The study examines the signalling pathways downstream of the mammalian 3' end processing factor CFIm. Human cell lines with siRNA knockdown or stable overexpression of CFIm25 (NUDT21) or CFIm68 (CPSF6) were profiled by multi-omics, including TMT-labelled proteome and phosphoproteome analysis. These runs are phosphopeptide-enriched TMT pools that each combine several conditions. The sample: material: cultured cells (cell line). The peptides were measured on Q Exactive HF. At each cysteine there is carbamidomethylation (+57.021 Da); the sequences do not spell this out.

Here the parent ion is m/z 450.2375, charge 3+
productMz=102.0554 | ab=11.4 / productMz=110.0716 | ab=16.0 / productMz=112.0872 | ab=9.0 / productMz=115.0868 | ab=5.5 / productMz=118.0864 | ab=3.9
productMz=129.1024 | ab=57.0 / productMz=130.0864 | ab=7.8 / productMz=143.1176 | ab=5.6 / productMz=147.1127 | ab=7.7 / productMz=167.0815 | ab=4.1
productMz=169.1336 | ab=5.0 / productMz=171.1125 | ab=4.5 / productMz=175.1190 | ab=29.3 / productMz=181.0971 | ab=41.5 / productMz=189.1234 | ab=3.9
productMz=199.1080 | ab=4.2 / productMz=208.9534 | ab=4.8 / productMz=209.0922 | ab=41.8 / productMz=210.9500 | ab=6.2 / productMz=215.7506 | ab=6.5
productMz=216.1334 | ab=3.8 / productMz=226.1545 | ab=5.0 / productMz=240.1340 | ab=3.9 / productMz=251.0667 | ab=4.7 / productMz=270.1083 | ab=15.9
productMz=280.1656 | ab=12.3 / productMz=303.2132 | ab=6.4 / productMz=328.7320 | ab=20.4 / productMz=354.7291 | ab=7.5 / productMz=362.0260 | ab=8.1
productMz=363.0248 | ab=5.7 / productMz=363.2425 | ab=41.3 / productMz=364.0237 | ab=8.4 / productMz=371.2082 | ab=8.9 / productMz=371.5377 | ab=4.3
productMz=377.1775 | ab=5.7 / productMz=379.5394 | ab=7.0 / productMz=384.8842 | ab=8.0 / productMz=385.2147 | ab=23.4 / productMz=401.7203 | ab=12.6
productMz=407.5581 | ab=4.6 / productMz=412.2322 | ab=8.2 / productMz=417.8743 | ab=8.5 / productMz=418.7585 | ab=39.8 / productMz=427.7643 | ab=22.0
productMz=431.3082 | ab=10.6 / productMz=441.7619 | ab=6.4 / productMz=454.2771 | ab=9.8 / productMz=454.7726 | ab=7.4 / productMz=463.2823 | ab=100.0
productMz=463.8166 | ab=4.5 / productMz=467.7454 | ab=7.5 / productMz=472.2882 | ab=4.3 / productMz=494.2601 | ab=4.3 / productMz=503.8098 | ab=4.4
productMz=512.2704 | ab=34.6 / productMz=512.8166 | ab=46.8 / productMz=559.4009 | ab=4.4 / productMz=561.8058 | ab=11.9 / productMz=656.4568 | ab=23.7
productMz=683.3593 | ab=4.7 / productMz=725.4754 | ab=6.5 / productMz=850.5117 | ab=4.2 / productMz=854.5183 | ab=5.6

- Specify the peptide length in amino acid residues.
  Its length is 11 residues.

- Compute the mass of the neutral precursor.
  (m/z − 1.00728) × 3 = 1347.691 Da.

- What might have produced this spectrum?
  {"EPVAES(ph)PKKKR": "high"}

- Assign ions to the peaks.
  102.0554,a1
112.0872,Imm-R-NH3
143.1176,int(VA-CO)
171.1125,int(VA)
175.1190,y1
199.1080,a2
209.0922,b2-H2O
226.1545,int(PK)
303.2132,y2
328.7320,y5²⁺
363.2425,y6-H3PO4²⁺
412.2322,y6²⁺
427.7643,y7-H3PO4²⁺
431.3082,y3
463.2823,y8-H3PO4²⁺
467.7454,y7-H2O²⁺
512.2704,y8²⁺
512.8166,y9-H3PO4²⁺
559.4009,y4
561.8058,y9²⁺
656.4568,y5
725.4754,y6-H3PO4
854.5183,y7-H3PO4

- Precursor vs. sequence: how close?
  Calc. m/z 450.2377, error -0.4 ppm.